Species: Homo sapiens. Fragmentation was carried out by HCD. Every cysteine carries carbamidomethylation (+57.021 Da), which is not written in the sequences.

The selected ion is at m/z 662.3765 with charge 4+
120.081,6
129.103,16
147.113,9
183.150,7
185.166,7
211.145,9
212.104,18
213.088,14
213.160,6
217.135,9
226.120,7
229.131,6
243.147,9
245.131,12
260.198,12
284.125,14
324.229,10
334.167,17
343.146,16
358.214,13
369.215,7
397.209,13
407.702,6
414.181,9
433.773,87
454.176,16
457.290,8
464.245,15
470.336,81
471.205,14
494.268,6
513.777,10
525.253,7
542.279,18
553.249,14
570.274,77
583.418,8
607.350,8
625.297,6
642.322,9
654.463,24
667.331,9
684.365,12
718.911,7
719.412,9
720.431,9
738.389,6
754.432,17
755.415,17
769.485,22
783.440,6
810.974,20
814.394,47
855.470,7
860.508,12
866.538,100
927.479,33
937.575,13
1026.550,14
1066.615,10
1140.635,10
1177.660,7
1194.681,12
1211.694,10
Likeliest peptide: PNMAGVPFLVLANKQEAPDALPLLK
Chance of being right: 99%
Close rivals: none
Modifications: none
Chemical formula: C122H200N30O33S
Theoretical neutral mass: 2645.4615 Da
Protein match: ADP-ribosylation factor-like protein 11 (ARL11, Q969Q4)
Protein positions: 110-134
Identified fragments: 866.538 = y8 | 433.773 = y8++ | 470.336 = y4 | 570.274 = b6 | 814.394 = b8 | 927.479 = b9 | 654.463 = y6 | 769.485 = y7 | 810.974 = y15++ | 542.279 = a6 | 212.104 = b2 | 754.432 = y14++ | 454.176 = b5-NH3 | 343.146 = b3 | 129.103 = y1-H2O | 553.249 = b6-NH3 | 1026.550 = b10 | 284.125 = internal-APD | 213.088 = internal-PD | 471.205 = b5 | 358.214 = internal-PFL | 397.209 = internal-PDAL | 937.575 = y9 | 260.198 = y2 | 245.131 = internal-PF | 860.508 = y16++ | 1194.681 = y11 | 1066.615 = y10 | 324.229 = internal-LPL | 243.147 = internal-NK | 147.113 = y1 | 211.145 = internal-LP | 414.181 = b4 | 667.331 = b7 | 719.412 = y13++ M+1 | 217.135 = internal-PF-CO | 583.418 = y5 | 607.350 = internal-PDALPL | 1177.660 = y11-NH3 | 185.166 = internal-LV-CO | 183.150 = internal-LP-CO | 718.911 = y13++ | 120.081 = imm F | 213.160 = internal-LV